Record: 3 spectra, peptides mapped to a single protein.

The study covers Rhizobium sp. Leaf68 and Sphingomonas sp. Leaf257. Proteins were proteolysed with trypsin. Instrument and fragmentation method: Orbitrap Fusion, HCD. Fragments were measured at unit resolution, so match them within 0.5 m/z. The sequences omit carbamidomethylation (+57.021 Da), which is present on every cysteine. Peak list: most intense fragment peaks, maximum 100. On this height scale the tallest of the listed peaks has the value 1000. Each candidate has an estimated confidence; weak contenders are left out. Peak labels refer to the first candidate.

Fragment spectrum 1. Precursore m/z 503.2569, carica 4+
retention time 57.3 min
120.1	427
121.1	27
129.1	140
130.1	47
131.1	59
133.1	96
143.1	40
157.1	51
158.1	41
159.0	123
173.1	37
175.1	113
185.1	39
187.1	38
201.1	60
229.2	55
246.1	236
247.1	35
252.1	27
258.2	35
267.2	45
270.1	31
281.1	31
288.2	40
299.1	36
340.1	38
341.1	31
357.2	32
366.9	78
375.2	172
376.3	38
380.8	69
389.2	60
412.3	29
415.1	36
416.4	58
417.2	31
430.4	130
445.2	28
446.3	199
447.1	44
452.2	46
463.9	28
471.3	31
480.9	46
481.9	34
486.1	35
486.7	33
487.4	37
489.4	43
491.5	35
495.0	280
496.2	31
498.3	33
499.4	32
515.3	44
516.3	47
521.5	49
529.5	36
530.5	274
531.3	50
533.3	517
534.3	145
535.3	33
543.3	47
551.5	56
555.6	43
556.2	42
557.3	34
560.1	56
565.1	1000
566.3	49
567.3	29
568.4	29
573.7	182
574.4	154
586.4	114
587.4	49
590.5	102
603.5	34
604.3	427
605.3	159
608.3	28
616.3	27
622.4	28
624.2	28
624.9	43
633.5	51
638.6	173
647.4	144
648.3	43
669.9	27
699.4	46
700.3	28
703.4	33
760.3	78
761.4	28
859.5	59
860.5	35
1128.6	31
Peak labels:
y1 +R	175.1
y2 +A	246.1
y3 +E	375.2
y4 +A	446.3
y5 +S	533.3
y6 +A	604.3
b3 +GVT	258.2
b7	760.3
b8 +V	859.5
b8(2+)	430.4
b9(2+) +E	495.0
b10(2+) +A	530.5
b11(2+) +S	573.7
y2-NH3	229.2
y3-H2O	357.2
y6-H2O	586.4
y7-H2O	699.4
b11-H2O(2+)	565.1
a2	129.1
b12(2+) or b6	647.4
immonium F	120.1
y3 iso1	376.3
y4 iso1	447.1
y5 iso1	534.3
y6 iso1	605.3
b7 iso1	761.4
b8 iso1	860.5
Suggested sequence: GVTDHHIVEASFIASAEAR (almost certain)

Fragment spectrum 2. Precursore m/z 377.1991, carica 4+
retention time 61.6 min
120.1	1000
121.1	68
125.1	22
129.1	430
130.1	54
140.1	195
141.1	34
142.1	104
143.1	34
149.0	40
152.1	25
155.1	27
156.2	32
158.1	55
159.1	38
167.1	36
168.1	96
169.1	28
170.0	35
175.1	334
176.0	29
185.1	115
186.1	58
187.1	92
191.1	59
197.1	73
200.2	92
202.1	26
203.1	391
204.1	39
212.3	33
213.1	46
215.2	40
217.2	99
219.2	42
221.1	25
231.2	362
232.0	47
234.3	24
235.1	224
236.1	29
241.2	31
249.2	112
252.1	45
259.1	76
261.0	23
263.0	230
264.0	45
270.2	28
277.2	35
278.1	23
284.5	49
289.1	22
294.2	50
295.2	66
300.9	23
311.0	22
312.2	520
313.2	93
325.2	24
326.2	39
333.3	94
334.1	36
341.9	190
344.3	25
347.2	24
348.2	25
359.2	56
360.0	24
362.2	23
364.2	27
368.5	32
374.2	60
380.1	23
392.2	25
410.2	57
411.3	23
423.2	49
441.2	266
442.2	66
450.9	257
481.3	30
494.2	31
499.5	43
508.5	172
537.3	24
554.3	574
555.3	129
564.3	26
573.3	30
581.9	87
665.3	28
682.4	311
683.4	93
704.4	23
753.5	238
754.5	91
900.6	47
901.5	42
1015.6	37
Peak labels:
y1 +R	175.1
y2 +H	312.2
y3 +E	441.2
y4 +L	554.3
y5 +K	682.4
y5(2+)	341.9
y6 +A	753.5
y7 +F	900.6
y7(2+)	450.9
y8 +D	1015.6
y8(2+)	508.5
y9(2+) +F	581.9
b2 +IT	215.2
b3 +E	344.3
y1-NH3	158.1
y3-H2O	423.2
y4-NH3	537.3
b2-H2O	197.1
b3-H2O	326.2
a2	187.1
immonium F	120.1
y3 iso1	442.2
y4 iso1	555.3
y5 iso1	683.4
y6 iso1	754.5
Suggested sequence: ITEFDFAKLEHR (almost certain)

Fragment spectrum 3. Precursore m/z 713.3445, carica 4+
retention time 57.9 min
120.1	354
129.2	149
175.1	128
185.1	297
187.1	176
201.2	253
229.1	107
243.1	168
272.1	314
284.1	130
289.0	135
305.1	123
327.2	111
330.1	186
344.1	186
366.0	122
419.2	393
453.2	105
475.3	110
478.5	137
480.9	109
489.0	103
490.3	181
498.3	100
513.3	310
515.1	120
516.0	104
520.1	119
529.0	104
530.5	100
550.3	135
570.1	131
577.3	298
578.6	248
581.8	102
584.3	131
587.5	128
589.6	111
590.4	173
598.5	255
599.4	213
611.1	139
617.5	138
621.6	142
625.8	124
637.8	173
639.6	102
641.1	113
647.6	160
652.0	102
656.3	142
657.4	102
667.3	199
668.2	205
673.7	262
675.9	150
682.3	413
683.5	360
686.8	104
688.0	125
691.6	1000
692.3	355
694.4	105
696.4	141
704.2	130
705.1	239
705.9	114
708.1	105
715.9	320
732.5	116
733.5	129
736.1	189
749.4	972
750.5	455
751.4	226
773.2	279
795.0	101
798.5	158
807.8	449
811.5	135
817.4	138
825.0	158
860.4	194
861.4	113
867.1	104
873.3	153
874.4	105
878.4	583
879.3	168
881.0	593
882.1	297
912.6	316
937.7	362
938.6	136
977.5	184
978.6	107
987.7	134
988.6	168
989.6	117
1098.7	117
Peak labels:
y3 +SAK	305.1
y5 +GG	419.2
y6 +A	490.3
y7 +S	577.3
y8 +D	692.3
y9 +G	749.4
y10 +E	878.4
y11 +V	977.5
y14(2+) +LFL	675.9
b2 +LA	185.1
b14(2+)	807.8
b15(2+) +F	881.0
b16(2+) +L	937.7
y10-H2O	860.4
a3	272.1
immonium F	120.1
y9 iso1	750.5
y10 iso1	879.3
y11 iso1	978.6
Suggested sequence: LADCQERDPAKSELFLVEGDSAGGSAK (almost certain)

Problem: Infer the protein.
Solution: DNA gyrase subunit B (gyrB, A0A147I3A0, Sphingomonas sanguinis).

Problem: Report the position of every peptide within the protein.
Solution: ITEFDFAKLEHR (189-200), LADCQERDPAKSELFLVEGDSAGGSAK (419-445), GVTDHHIVEASFIASAEAR (672-690).

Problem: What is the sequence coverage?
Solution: Coverage = 58/830 residues = 7%.